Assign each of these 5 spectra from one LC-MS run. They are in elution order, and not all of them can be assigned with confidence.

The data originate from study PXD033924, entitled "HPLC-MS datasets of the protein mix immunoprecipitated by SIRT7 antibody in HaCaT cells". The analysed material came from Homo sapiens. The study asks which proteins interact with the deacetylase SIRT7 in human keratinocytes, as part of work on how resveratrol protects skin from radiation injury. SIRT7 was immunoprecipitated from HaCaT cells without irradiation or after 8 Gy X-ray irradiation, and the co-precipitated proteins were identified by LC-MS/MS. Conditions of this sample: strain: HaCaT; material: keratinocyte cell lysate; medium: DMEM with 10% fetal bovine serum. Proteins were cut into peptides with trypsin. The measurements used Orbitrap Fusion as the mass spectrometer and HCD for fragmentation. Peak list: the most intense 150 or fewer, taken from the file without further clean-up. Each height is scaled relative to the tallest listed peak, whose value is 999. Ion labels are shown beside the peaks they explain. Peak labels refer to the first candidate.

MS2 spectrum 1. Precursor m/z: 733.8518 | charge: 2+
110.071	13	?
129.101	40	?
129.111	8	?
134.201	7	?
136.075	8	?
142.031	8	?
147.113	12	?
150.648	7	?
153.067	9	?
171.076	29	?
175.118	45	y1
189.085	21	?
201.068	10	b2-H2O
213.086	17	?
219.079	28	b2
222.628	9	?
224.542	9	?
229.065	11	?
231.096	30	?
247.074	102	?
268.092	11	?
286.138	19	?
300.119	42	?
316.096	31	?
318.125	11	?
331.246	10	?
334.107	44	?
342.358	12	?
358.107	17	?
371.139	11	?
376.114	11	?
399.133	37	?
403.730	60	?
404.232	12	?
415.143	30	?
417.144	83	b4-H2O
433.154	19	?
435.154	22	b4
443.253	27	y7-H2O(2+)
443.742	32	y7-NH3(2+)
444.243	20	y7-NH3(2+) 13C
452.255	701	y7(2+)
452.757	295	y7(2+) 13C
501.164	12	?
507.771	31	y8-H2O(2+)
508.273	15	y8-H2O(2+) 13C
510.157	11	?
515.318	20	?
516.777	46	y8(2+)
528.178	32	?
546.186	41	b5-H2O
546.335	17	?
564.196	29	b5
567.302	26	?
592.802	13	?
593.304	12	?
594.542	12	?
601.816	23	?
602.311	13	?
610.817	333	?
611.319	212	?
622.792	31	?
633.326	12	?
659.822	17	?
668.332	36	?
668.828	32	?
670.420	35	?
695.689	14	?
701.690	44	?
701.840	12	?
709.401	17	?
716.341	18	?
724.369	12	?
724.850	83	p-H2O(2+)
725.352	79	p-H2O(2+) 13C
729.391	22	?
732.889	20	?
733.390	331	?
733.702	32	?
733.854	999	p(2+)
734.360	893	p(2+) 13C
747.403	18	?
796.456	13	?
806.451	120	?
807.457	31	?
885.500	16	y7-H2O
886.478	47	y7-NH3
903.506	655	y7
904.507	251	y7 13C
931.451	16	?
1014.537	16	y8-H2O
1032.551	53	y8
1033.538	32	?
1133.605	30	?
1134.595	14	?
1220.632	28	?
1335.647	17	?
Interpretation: M[+15.9949]ASEELAC[+71.0371]KLER (confidence 0.90)

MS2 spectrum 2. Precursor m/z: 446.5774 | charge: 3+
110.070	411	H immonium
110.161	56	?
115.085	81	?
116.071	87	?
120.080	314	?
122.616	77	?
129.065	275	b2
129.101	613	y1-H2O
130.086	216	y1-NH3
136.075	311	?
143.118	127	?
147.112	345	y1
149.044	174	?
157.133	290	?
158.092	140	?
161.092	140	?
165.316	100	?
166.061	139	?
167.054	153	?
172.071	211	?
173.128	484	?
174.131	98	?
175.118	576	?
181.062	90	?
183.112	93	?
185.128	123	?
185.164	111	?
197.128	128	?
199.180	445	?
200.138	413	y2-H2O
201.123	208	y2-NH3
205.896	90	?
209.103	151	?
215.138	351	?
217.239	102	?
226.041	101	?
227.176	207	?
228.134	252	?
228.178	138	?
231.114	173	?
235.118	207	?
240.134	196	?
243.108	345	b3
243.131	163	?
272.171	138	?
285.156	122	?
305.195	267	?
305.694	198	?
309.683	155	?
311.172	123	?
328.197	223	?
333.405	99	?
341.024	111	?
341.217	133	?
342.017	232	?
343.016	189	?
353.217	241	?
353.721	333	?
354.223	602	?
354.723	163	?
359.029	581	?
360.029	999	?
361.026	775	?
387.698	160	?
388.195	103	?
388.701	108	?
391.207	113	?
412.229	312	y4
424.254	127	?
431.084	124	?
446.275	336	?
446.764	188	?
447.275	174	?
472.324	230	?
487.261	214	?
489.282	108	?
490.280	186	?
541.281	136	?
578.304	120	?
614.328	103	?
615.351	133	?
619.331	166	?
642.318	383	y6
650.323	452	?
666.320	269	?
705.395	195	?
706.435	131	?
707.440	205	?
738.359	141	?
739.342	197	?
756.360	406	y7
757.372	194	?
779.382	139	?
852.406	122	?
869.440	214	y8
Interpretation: AGNILLNTEGHAK (confidence 0.99)

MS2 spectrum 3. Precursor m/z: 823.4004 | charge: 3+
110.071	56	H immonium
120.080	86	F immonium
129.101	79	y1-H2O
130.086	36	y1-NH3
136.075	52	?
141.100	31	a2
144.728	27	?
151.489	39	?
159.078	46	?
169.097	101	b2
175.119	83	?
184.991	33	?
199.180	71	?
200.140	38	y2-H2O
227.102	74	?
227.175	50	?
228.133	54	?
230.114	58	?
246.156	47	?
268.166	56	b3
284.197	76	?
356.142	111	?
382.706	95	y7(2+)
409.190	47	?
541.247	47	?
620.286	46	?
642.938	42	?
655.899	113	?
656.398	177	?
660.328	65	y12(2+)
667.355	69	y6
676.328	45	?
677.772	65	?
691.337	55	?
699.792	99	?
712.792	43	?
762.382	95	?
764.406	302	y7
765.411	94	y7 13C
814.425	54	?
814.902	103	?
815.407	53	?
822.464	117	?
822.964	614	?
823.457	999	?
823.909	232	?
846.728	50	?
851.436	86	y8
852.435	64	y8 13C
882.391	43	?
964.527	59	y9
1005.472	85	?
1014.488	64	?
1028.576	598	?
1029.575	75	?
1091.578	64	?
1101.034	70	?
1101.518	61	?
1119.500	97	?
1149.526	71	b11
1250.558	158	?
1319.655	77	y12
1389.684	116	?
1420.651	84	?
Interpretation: APVPSTC[+71.0371]SSTFPEELSPPSHQAK (confidence 0.90)

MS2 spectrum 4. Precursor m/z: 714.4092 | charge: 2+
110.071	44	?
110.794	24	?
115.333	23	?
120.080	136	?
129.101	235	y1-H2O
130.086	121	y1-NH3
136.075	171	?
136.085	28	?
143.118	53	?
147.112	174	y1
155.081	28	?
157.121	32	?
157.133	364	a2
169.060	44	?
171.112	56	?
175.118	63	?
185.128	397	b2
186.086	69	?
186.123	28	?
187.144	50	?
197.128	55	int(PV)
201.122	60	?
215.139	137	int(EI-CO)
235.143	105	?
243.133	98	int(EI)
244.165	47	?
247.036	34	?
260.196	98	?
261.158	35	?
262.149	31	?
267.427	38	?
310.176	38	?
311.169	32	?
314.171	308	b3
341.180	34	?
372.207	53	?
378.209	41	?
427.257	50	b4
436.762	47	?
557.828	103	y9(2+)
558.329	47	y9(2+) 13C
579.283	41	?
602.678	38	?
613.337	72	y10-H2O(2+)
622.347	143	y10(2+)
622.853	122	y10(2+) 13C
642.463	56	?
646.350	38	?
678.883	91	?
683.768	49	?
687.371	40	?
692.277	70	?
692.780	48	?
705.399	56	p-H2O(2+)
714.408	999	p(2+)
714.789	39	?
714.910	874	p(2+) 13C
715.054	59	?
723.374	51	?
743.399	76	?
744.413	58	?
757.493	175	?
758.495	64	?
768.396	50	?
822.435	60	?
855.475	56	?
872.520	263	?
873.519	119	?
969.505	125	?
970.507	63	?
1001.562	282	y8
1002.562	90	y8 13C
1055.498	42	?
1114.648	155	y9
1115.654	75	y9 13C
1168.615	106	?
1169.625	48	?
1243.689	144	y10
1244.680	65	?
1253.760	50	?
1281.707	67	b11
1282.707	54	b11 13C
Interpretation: LAEIMNRKEPVK (confidence 0.80) / anything else (confidence 0.20)

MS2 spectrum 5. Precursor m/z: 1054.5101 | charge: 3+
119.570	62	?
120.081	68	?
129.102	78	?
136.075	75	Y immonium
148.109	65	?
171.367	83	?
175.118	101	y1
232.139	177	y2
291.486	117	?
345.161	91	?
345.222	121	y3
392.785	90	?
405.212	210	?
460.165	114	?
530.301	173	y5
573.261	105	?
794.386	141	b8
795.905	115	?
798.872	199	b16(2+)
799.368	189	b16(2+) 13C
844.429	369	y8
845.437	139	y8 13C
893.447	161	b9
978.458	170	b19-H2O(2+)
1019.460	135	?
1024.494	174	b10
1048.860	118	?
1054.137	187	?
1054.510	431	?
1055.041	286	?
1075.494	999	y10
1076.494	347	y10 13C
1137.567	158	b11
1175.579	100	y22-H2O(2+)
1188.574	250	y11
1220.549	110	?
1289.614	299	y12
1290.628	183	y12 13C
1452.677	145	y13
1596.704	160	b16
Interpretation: VASGNDHLVMLTADGDLYTLGC[+71.0371]GEQGQLGR (confidence 0.90)